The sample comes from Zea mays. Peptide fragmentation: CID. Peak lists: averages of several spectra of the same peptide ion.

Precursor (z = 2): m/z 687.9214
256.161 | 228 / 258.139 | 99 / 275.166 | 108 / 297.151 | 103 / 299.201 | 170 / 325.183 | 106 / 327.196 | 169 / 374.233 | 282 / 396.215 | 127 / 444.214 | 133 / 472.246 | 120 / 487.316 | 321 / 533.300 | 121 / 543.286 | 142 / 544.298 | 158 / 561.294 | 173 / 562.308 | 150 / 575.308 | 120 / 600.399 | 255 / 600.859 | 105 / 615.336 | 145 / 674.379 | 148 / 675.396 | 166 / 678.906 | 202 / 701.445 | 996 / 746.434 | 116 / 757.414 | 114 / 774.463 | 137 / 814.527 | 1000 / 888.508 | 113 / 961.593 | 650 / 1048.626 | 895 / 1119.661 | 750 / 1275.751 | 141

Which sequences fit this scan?
VGVASFITLLVQK
Confidence: 99%

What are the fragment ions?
[(256.16, "b3"), (258.14, "y2-NH3"), (275.17, "y2"), (299.20, "a4"), (327.20, "b4"), (374.23, "y3"), (396.22, "b5-H2O"), (487.32, "y4"), (533.30, "a6"), (543.29, "b6-H2O"), (561.29, "b6"), (600.40, "y5"), (600.86, "y11-H2O 2+"), (674.38, "b7"), (678.91, "precursor-H2O 2+"), (701.45, "y6"), (757.41, "b8-H2O"), (814.53, "y7"), (888.51, "b9"), (961.59, "y8"), (1048.63, "y9"), (1119.66, "y10"), (1275.75, "y12")]

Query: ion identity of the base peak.
Ion: y7. m/z: 814.527. Corresponds to the last 7 residues (ITLLVQK), charge 1+.

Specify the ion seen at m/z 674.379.
The peak at m/z 674.379 belongs to b7, i.e. the first 7 residues (VGVASFI), charge 1+.

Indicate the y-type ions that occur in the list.
y2, y3, y4, y5, y6, y7, y8, y9, y10 and y12.

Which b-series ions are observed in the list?
b3, b4, b6, b7 and b9.